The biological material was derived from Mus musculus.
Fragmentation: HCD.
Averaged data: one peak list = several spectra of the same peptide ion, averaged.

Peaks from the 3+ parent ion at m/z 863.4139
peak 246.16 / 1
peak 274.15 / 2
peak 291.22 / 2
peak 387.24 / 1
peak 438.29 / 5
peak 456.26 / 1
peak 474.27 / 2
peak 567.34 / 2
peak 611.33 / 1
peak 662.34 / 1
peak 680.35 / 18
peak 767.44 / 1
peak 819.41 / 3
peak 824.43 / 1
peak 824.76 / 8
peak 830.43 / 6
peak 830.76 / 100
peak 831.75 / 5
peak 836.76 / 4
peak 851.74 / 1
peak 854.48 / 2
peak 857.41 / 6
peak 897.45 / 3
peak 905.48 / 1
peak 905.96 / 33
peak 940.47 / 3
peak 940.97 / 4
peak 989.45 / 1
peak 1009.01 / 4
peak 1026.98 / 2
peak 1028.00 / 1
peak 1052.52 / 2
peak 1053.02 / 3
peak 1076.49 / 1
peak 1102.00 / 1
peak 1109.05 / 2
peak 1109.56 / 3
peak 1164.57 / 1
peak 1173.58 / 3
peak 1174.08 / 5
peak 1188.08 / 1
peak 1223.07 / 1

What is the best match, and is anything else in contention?
(itraq4)-ELSHS(ph)PPRENSFESSLEFK(itraq4)
Probability: 98%

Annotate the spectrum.
246.16 a1, 274.15 b1, 291.22 y1, 387.24 b2, 438.29 y2, 456.26 b3-H2O, 474.27 b3, 567.34 y3, 611.33 b4, 680.35 b5-H3PO4, 767.44 y5, 830.76 precursor-H3PO4+++, 854.48 y6, 897.45 y14-NH3++, 905.96 y14++, 940.47 y15-H3PO4++, 940.97 y15-H3PO4++ isotope, 989.45 y15++, 1009.01 y16-H3PO4++, 1026.98 b17-H3PO4++, 1052.52 y17-H3PO4++, 1053.02 y17-H3PO4++ isotope, 1109.05 y18-H3PO4++, 1109.56 y18-H3PO4++ isotope

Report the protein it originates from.
Serine/arginine repetitive matrix protein 2 (Srrm2, Q8BTI8), residues 1274 to 1292.

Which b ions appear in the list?
b1, b2, b3 and b4.

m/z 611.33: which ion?
m/z 611.33 represents b4, namely the first 4 residues (ELSH), charge 1+.

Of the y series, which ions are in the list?
y1, y2, y3, y5, y6, y14 and y15.